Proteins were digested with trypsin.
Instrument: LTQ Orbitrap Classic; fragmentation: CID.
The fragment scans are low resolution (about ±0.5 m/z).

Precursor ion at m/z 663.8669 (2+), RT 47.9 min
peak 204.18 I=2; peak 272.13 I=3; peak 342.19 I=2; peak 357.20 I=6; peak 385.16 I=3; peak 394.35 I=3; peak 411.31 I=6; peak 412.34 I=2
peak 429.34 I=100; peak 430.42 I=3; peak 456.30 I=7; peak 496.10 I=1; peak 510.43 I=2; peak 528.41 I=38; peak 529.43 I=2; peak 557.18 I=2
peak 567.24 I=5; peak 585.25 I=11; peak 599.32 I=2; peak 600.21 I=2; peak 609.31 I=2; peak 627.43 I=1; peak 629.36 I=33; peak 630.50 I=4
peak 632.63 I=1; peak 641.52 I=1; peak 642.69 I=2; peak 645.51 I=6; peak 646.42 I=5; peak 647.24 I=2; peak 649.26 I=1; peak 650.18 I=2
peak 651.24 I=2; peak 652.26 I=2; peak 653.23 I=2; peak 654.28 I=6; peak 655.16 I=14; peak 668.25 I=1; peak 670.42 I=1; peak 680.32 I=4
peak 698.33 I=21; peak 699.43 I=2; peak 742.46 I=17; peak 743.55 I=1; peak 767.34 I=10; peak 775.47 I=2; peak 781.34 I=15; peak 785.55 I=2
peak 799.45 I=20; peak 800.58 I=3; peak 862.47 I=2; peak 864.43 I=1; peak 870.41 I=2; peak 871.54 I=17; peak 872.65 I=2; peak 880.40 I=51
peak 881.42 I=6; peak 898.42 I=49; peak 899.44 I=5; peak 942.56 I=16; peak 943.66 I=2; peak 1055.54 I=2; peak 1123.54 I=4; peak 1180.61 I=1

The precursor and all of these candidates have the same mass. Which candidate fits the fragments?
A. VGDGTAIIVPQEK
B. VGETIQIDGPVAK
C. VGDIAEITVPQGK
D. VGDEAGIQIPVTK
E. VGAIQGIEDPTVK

C, i.e. VGDIAEITVPQGK. Looking at matched b and y ions, we get 7 for A, 2 for B, 17 for C, 7 for D and 2 for E.

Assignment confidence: 99%
Annotated peaks: 204.18 is y2 +GK, 429.34 is y4 +PQ, 528.41 is y5 +V, 629.36 is y6 +T, 742.46 is y7 +I, 871.54 is y8 +E, 942.56 is y9 +A, 272.13 is b3 +VGD, 385.16 is b4 +I, 456.30 is b5 +A, 585.25 is b6 +E, 698.33 is b7 +I, 799.45 is b8 +T, 898.42 is b9 +V, 1123.54 is b11 +PQ, 1180.61 is b12 +G, 411.31 is y4-H2O, 567.24 is b6-H2O, 680.32 is b7-H2O, 781.34 is b8-H2O, 357.20 is a4, 655.16 is precursor-H2O++, 430.42 is y4 iso1, 529.43 is y5 iso1, 630.50 is y6 iso1, 699.43 is b7 iso1, 743.55 is y7 iso1, 800.58 is b8 iso1, 872.65 is y8 iso1, 899.44 is b9 iso1, 943.66 is y9 iso1